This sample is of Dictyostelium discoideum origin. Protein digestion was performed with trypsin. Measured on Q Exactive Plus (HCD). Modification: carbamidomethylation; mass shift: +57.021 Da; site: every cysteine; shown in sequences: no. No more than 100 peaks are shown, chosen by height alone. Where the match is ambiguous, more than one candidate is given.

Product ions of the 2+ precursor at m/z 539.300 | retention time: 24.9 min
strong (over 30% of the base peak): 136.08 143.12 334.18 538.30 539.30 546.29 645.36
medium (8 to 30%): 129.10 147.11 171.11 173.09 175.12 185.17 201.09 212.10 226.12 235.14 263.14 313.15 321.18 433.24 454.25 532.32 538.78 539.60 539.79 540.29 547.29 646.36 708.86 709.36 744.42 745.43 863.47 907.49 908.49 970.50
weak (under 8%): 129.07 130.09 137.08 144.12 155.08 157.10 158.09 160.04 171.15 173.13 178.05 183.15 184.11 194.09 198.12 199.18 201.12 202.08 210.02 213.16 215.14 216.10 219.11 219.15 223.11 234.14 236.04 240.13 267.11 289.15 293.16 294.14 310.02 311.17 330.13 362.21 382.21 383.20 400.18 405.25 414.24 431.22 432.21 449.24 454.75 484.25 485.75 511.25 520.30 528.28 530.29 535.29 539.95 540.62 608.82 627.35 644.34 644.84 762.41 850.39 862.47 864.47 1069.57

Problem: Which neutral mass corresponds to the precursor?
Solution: It is 1076.585 Da, since (m/z − 1.00728) × 2 gives that value.

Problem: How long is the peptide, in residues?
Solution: It has 10 residues.

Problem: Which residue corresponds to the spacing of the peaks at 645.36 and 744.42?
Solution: The residue mass of valine (V) is 99.07, which matches the gap of 99.06.

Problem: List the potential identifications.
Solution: GIYVVPQSSK
Confidence: secure
Also possible: nothing close

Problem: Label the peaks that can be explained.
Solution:
147.11: y1 +K
234.14: y2 +S
321.18: y3 +S
449.24: y4 +Q
546.29: y5 +P
645.36: y6 +V
744.42: y7 +V
907.49: y8 +Y
454.25: y8(2+)
171.11: b2 +GI
334.18: b3 +Y
433.24: b4 +V
532.32: b5 +V
129.10: y1-18
130.09: y1-17
431.22: y4-18
432.21: y4-17
528.28: y5-18
627.35: y6-18
143.12: a2
405.25: a4
530.29: precursor-18(2+)
539.30: precursor(2+)
198.12: internal PQ-28
216.10: internal QS
226.12: internal PQ
235.14: internal YV-28
263.14: internal YV
313.15: internal PQS
362.21: internal YVV
400.18: internal PQSS
136.08: imm. Y
137.08: imm. Y iso1
144.12: a2 iso1
454.75: y8(2+) iso1
547.29: y5 iso1
646.36: y6 iso1
745.43: y7 iso1
908.49: y8 iso1

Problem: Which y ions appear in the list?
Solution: y1, y2, y3, y4, y5, y6, y7 and y8.